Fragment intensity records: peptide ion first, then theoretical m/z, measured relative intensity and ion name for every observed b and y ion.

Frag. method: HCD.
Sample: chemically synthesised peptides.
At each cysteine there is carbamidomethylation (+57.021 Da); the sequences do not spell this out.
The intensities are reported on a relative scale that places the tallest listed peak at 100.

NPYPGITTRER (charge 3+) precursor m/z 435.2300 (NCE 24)
175.119 1 y1
212.103 2 b2
331.683 2 y5^2
375.166 4 b3
416.735 6 y7^2
465.262 100 y8^2
546.793 15 y9^2
595.320 6 y10^2

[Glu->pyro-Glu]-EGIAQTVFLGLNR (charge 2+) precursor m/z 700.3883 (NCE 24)
175.119 5 y1
282.145 17 b3
289.162 18 y2
353.182 29 b4
402.246 6 y3
459.267 60 y4
460.272 9 y8^2
481.241 27 b5
524.301 8 y9^2
559.819 5 y10^2
572.352 31 y5
582.288 33 b6
681.357 18 b7
719.420 100 y6
818.488 39 y7
828.425 18 b8
919.536 63 y8
941.509 6 b9
998.531 4 b10
1047.595 10 y9
1118.632 1 y10

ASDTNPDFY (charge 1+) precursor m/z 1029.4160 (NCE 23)
329.150 4 y2
375.151 2 b4
444.177 4 y3
489.194 17 b5
541.229 100 y4
586.247 3 b6
655.272 11 y5
701.274 10 b7
756.320 2 y6
848.342 36 b8
871.347 2 y7

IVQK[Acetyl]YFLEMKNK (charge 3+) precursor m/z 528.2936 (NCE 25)
147.113 1 y1
213.160 19 b2
261.156 2 y2
341.218 1 b3
520.291 3 y4
536.778 6 y8^2
621.831 17 y9^2
649.334 6 y5
674.387 3 b5
685.860 100 y10^2
735.395 51 y11^2
762.418 5 y6
821.456 3 b6
909.486 3 y7
1072.550 4 y8
1242.655 1 y9

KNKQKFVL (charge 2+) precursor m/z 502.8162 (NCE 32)
132.102 15 y1
231.170 28 y2
243.145 10 b2
387.735 26 b6^2
437.269 100 b7^2
499.299 9 b4
506.334 13 y4
627.394 16 b5
634.392 8 y5
762.487 18 y6
774.462 22 b6
876.530 26 y7